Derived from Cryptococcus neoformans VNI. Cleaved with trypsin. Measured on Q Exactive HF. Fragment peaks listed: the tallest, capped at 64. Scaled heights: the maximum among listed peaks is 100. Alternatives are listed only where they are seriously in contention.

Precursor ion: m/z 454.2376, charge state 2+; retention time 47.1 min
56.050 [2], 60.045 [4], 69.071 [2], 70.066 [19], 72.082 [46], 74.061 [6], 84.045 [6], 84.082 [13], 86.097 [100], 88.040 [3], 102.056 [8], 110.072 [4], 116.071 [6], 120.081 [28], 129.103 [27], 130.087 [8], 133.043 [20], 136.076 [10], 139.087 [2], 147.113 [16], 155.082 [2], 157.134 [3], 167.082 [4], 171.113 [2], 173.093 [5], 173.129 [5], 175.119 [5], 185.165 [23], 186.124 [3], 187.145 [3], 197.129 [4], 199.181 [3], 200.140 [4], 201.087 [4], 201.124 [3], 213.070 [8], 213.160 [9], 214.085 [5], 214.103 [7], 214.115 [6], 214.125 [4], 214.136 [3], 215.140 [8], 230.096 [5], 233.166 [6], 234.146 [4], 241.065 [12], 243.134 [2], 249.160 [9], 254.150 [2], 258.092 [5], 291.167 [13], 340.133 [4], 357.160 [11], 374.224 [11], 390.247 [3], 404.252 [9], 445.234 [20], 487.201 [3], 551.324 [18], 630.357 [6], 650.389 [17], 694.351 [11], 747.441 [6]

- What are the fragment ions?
  60.045 [S immonium]; 70.066 [P immonium]; 72.082 [V immonium]; 84.082 [K-NH3 immonium]; 86.097 [L/I immonium]; 120.081 [F immonium]; 129.103 [y1-H2O]; 130.087 [y1-NH3]; 133.043 [a1]; 147.113 [y1]; 171.113 [internal LG]; 197.129 [internal PV]; 230.096 [a2]; 234.146 [y2]; 258.092 [b2]; 291.167 [y3]; 357.160 [b3]; 374.224 [y7^2]; 404.252 [y4]; 445.234 [prec-H2O^2]; 551.324 [y5]; 650.389 [y6]; 747.441 [y7]

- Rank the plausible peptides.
  C(+57.02)PVFLGSK, probability 0.99